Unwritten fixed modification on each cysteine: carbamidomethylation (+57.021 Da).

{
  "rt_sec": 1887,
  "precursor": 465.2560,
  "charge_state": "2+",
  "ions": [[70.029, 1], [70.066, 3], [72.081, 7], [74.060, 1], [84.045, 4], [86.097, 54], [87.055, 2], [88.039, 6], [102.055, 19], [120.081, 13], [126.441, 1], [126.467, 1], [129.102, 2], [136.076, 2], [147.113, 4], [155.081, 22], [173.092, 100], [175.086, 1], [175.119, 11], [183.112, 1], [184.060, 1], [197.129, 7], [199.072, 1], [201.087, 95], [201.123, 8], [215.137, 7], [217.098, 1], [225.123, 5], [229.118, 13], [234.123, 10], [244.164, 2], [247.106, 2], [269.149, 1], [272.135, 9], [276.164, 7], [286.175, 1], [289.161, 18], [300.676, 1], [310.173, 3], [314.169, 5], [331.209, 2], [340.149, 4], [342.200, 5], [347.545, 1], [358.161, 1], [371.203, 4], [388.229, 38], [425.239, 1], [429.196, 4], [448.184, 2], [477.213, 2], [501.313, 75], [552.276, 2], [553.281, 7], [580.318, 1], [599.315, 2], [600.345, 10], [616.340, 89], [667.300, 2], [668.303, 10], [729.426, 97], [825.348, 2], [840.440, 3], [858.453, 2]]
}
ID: AELDLVNR
Confidence: 99%
Theoretical neutral mass: 928.4978 Da; Error: -0.4 ppm; Matched intensity: 82%; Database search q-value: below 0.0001; Protein's organism: Sordaria macrospora; Order not fixed by the main ion series: A1-E2
Fragment matches: 72.081 immonium V, 84.045 immonium E-H2O, 86.097 immonium L/I, 87.055 immonium N, 88.039 immonium D, 102.055 immonium E, 173.092 a2, 175.119 y1, 201.087 b2, 201.123 internal LD-CO, 229.118 internal LD, 272.135 y2-NH3, 286.175 a3, 289.161 y2, 314.169 b3, 340.149 internal ELD-H2O, 342.200 internal LDL, 358.161 internal ELD, 371.203 y3-NH3, 388.229 y3, 429.196 b4, 501.313 y4, 599.315 y5-NH3, 616.340 y5, 729.426 y6

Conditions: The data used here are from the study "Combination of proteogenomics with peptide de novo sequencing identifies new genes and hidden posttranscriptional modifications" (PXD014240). This sample is of Sordaria macrospora origin. Sample details: strain: R19027 (wild type); genotype: wild type; genome: PRJNA391581; material: mycelium; time: 7 days; medium: BMM liquid medium; method: trypsin digestion, pH 8. Protease used: trypsin.